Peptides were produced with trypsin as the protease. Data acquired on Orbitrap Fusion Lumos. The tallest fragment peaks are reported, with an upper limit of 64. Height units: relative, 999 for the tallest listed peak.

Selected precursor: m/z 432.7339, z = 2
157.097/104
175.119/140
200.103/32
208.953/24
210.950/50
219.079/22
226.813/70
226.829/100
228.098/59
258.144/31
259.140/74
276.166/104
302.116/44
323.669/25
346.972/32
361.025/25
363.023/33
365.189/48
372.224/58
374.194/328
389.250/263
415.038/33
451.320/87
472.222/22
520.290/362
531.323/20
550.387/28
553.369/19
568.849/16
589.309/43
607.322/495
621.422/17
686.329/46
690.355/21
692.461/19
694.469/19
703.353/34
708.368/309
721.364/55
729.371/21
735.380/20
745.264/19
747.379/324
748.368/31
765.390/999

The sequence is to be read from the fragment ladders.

The neutral mass of the precursor (m/z 432.7339, 2+) is 863.453 Da.

Start at 19.018 (water plus a proton) and follow the y series from the C-terminus:
y1 175.119: +156.101 = R
y2 276.166: +101.047 = T
y3 389.250: +113.084 = L/I
y4 520.290: +131.040 = M
y5 607.322: +87.032 = S
y6 708.368: +101.046 = T
y7 765.390: +57.022 = G
From the final y ion to the full peptide (MH+): 99.07 = V

b ladder, read from the N-terminal end, beginning with a proton (1.007):
b 157.097: +156.090 = perhaps R, or G + V (order unknown)
b 258.144: +101.047 = T

The peptide matched here is VGTSMLTR; its mass is calculated as 863.453 Da. These steps cannot tell L from I.

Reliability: 0.99
Fragment matches: {"175.119": "y1+", "276.166": "y2+", "389.250": "y3+", "520.290": "y4+", "607.322": "y5+", "708.368": "y6+", "765.390": "y7+", "157.097": "b2+", "258.144": "b3+", "259.140": "y2-NH3+", "372.224": "y3-NH3+", "747.379": "y7-H2O+", "748.368": "y7-NH3+", "374.194": "y7-H2O++", "219.079": "int SM"}